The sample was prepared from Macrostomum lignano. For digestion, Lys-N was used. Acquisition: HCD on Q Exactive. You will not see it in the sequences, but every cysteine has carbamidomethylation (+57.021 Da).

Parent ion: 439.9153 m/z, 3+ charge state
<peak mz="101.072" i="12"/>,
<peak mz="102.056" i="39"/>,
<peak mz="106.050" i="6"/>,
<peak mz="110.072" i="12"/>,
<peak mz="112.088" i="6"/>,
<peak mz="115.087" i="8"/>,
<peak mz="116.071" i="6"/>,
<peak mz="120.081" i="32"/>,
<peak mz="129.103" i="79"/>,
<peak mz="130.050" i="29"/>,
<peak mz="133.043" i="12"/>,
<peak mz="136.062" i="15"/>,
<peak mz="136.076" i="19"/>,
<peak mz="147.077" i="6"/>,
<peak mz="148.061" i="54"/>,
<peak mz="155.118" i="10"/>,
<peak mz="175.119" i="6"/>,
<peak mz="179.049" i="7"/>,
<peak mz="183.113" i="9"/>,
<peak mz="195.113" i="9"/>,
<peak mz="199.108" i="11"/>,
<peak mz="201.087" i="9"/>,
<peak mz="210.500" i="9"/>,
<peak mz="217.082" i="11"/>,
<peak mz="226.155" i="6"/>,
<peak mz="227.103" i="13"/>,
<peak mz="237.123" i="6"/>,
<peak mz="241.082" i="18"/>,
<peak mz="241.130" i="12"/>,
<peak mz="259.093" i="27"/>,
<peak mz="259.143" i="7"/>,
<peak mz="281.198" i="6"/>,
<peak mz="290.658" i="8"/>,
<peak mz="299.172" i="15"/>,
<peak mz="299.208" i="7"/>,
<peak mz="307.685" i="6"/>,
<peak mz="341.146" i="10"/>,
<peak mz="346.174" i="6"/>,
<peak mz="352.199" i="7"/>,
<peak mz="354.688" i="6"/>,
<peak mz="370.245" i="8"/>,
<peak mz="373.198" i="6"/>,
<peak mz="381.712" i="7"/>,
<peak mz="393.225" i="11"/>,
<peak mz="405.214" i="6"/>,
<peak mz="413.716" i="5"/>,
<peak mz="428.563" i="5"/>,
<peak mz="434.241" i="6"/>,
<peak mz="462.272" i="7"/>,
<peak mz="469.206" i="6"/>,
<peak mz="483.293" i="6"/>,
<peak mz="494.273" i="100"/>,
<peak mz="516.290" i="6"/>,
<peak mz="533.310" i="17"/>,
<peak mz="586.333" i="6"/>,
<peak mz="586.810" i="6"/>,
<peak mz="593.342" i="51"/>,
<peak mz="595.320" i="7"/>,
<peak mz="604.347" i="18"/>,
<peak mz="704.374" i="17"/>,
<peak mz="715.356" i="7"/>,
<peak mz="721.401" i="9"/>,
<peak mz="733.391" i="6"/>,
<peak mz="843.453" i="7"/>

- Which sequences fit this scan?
  KKPENQVTRFA
Reliability: 99%

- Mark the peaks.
  y4+ at 494.273, b2++ at 129.103, y5+ at 593.342, imm E at 102.056, imm F at 120.081, y6-NH3+ at 704.374, b5++ at 299.172, internal PE at 227.103, imm Q at 101.072, internal PE-CO at 199.108, y3+ at 393.225, internal PEN at 341.146, y6+ at 721.401, b5-NH3++ at 290.658, y10++ at 595.320, y6-H2O++ at 352.199, b6-NH3++ at 354.688, b4+ at 483.293, y2+ at 237.123, internal PENQ at 469.206, y10-NH3++ at 586.810, prec-NH3+++ at 434.241, imm R-NH3 at 112.088, internal KP at 226.155
Another precursor seems to contribute: KAVYAAEE (2+), giving y1+ at 148.061, b3+ at 299.208, b4+ at 462.272, b5+ at 533.310, b6+ at 604.347, b7+ at 733.391